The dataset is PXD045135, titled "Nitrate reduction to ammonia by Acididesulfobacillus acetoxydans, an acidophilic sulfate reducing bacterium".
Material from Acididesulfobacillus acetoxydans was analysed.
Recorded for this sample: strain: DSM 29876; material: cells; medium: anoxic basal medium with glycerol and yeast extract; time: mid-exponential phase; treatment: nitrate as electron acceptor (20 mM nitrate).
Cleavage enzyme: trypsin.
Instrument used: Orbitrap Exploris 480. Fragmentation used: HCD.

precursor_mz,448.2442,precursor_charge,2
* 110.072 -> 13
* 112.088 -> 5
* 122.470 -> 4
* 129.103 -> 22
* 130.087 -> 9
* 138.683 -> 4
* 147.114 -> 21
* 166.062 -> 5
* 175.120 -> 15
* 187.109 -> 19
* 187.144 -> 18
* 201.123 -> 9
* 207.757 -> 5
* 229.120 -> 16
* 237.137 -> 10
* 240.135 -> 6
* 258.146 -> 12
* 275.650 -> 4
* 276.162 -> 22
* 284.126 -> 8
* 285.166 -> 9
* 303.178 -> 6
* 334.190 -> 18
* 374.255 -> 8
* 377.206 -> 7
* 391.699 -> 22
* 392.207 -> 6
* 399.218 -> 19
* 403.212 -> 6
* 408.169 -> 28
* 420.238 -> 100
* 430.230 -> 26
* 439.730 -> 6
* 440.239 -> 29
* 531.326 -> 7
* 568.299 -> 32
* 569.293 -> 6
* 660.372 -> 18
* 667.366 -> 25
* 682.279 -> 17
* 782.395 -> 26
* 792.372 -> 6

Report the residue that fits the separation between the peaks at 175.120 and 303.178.
Peak-to-peak difference 128.058; matches glutamine (Q), residue mass 128.059.

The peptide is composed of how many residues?
The peptide has 7 residues.

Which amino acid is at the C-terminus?
Arginine, i.e. R.

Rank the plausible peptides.
LDVQHQR (0.99)

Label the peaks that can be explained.
- H immonium, 110.07
- R-NH3 immonium, 112.09
- y1+, 175.12
- a2+, 201.12
- b2+, 229.12
- y2-H2O+, 285.17
- y2+, 303.18
- y5++, 334.19
- y6++, 391.70
- precursor-NH3++, 439.73
- y3+, 440.24
- y4+, 568.30
- y5+, 667.37
- y6+, 782.40

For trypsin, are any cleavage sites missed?
The peptide contains none.

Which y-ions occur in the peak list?
y1, y2, y3, y4, y5 and y6.